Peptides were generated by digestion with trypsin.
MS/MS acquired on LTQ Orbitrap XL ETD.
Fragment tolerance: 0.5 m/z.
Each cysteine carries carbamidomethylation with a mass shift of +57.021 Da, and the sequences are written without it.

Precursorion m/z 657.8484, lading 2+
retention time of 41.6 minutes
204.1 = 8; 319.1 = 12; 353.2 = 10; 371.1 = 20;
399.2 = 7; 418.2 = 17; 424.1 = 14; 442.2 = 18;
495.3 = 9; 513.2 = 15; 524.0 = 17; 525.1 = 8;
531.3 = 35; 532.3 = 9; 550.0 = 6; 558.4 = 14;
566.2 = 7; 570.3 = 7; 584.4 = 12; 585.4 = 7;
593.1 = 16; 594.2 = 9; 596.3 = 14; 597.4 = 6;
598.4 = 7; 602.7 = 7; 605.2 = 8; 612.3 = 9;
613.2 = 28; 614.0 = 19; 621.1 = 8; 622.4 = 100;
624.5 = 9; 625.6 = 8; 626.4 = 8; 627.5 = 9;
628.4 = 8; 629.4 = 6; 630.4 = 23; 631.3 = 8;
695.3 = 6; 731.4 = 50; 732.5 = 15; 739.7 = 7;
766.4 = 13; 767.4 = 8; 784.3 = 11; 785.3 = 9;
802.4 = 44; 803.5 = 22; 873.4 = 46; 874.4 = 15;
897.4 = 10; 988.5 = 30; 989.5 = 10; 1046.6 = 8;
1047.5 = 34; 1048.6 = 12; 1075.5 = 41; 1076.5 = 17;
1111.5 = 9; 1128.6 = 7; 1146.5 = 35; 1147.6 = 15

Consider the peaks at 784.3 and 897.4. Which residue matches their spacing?
For a gap of 113.1, the match is leucine or isoleucine (L/I), with residue mass 113.1.

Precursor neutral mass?
Applying (m/z − 1.00728) × 2 yields 1313.682 Da.

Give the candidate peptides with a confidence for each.
#1 APASDAATVIVDGK: near certain, 99%

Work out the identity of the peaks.
mz,ion
204.1,y2
319.1,y3
418.2,y4
531.3,y5
630.4,y6
731.4,y7
802.4,y8
873.4,y9
988.5,y10
1075.5,y11
1146.5,y12
622.4,y13++
442.2,b5
513.2,b6
584.4,b7
784.3,b9
897.4,b10
1111.5,b12
612.3,y6-H2O
1128.6,y12-H2O
424.1,b5-H2O
566.2,b7-H2O
766.4,b9-H2O
613.2,y6-NH3 or y13-H2O++
532.3,y5 isotope
631.3,y6 isotope
732.5,y7 isotope
803.5,y8 isotope
874.4,y9 isotope
989.5,y10 isotope
1076.5,y11 isotope
1147.6,y12 isotope

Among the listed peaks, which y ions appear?
y2, y3, y4, y5, y6, y7, y8, y9, y10, y11, y12 and y13.